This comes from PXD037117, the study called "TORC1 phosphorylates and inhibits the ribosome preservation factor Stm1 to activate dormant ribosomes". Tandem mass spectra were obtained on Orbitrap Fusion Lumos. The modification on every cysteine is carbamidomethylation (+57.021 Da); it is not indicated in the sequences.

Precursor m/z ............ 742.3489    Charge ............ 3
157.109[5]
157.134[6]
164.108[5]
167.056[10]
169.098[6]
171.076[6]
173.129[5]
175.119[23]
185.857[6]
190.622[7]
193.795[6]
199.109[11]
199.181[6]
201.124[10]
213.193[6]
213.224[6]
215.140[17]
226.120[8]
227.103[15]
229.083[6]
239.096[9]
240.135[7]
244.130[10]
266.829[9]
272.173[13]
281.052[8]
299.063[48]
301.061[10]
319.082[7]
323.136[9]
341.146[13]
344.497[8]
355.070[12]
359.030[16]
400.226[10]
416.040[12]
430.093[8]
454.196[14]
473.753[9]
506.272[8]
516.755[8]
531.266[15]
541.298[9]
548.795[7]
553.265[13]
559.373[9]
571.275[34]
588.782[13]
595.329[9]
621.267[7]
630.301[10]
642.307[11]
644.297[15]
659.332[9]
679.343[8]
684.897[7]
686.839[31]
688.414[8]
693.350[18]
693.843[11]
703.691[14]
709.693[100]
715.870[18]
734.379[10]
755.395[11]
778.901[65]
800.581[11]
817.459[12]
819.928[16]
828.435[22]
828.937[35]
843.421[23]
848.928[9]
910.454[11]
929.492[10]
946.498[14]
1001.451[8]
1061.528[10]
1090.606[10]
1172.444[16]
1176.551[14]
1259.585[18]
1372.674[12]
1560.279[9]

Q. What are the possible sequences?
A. [Acetyl]-ADDKVAILT[Phospho]DDEEEQKRK
Certainty: 99%
Other candidates: -

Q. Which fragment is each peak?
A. 559.37 = y4 | 688.41 = y5 | 817.46 = y6 | 946.50 = y7 | 473.75 = y7(2+) | 1061.53 = y8 | 531.27 = y8(2+) | 1176.55 = y9 | 588.78 = y9(2+) | 229.08 = b2 | 571.28 = b5 | 642.31 = b6 | 755.40 = b7 | 400.23 = y6-H2O(2+) | 1259.59 = y10-H3PO4 | 630.30 = y10-H3PO4(2+) | 1372.67 = y11-H3PO4 | 686.84 = y11-H3PO4(2+) | 778.90 = y13-H3PO4(2+) | 828.44 = y14-H3PO4(2+) | 454.20 = b4-H2O | 553.27 = b5-H2O | 709.69 = precursor-H3PO4(3+) | 244.13 = int(DK) | 828.94 = y14-H3PO4(2+) iso1

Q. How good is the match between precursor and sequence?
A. The m/z calculates to 742.3493, so the error is -0.5 ppm.